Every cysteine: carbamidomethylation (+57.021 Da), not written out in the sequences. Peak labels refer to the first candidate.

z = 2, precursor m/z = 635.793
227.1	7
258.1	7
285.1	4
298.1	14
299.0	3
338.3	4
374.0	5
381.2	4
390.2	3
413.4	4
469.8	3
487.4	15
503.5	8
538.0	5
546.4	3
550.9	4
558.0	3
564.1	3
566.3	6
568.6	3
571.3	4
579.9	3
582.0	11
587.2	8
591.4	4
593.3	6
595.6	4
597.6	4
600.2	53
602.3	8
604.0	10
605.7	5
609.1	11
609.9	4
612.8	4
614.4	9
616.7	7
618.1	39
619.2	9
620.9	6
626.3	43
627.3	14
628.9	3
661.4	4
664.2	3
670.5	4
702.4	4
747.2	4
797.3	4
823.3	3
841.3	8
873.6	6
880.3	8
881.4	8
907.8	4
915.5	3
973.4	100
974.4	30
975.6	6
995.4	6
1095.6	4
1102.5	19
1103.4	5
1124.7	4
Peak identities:
390.2  y3
973.4  y8
487.4  y8²⁺
1102.5  y9
600.2  y10²⁺
298.1  b3
881.4  b8
995.4  b9
258.1  y2-H2O
626.3  p-H2O²⁺
974.4  y8 isotope
1103.4  y9 isotope
Sequence: APEPEDELNEK
Reliability: 0.99
Mods: none
Matched intensity: 49%
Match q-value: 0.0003
Protein: AAA+ ATPase domain-containing protein (KP509_30G008600, A0A8T2QZW6)
Position in protein: 2-12
Observed mass: 1269.571 Da

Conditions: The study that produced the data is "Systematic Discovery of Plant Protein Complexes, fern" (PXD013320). The sample originates from Ceratopteris richardii. Digestion was done with trypsin. The data come from Orbitrap Fusion. MS2 resolution: low (0.5 m/z tolerance).